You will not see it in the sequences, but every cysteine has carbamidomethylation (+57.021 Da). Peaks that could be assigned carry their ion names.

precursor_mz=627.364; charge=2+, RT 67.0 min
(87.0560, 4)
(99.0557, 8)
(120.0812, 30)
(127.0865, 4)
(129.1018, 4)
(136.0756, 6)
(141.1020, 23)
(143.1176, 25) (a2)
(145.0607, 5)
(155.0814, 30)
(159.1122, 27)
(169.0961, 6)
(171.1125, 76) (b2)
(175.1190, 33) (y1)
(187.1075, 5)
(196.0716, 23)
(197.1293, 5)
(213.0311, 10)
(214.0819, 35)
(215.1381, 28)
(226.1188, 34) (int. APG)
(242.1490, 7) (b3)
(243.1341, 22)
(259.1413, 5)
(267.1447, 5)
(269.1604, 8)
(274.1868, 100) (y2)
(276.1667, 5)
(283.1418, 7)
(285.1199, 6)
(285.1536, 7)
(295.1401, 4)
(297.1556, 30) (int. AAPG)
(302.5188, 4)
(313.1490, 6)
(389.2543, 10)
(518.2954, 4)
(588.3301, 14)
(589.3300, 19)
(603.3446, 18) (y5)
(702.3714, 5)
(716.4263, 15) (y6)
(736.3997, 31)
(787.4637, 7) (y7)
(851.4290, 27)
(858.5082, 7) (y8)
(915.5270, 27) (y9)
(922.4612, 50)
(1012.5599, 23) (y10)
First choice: VAAPGAALTIDVR (confidence 0.99)
Molecular formula: C55H96N16O17
Theoretical neutral mass: 1252.7139 Da
Share of listed intensity explained: 45%
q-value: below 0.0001
Further peaks fit a co-eluting peptide: GSSVADFAEITR, charge 2, m/z 626.81; its peaks: b2 145.0607, y2 276.1667, y4 518.2954, y5 589.3300, y6 736.3997, y7 851.4290, y8 922.4612

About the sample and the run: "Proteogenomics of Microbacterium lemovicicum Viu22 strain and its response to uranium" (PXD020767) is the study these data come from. Sample source (organism): Microbacterium sp. LEw-1055. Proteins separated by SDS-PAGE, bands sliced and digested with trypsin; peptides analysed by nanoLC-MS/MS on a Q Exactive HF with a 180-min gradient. Experimental condition: strain: Viu22. Cleavage enzyme: trypsin. The peptides were measured on Q Exactive HF.